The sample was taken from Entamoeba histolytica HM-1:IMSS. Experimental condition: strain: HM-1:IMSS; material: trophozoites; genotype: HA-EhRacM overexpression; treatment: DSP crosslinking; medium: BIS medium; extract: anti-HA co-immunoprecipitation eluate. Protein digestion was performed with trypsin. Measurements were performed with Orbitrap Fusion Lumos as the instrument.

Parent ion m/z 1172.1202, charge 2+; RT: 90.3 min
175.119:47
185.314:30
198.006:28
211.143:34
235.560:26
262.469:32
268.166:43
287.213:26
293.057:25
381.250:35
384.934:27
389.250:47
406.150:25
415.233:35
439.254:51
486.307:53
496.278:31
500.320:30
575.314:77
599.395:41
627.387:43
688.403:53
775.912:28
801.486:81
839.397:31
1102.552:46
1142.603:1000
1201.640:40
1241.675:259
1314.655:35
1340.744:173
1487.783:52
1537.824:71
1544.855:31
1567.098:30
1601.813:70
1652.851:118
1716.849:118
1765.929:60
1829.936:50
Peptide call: VFGPLLDNM(+15.99)VVPEDILGELTR [high, 99%]
Modifications: oxidation on M9
Molecular formula: C105H171N25O33S
Theoretical neutral mass: 2342.2192 Da
Explained intensity: 84%
Bond coverage: 12 of 20
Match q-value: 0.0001
Precursor neutral mass: 2342.226 Da
Order not shown by the fragments: V1-L5, P12-D14, G17-E18, L19-T20
Identified fragments:
- y1, 175.119
- y3, 389.250
- y5, 575.314
- y6, 688.403
- y7, 801.486
- y10, 1142.603
- y11, 1241.675
- y12, 1340.744
- y13, 1487.783
- y14, 1601.813
- y15, 1716.849
- y16, 1829.936
- b6, 627.387
- b10, 1102.552
- b11, 1201.640
- y14-CH4SO, 1537.824
- y15-CH4SO, 1652.851
- y16-CH4SO, 1765.929
- a6, 599.395
- internal PL, 211.143
- internal GPL, 268.166
- internal GPLL, 381.250
- internal FGPL, 415.233
- internal PLLD, 439.254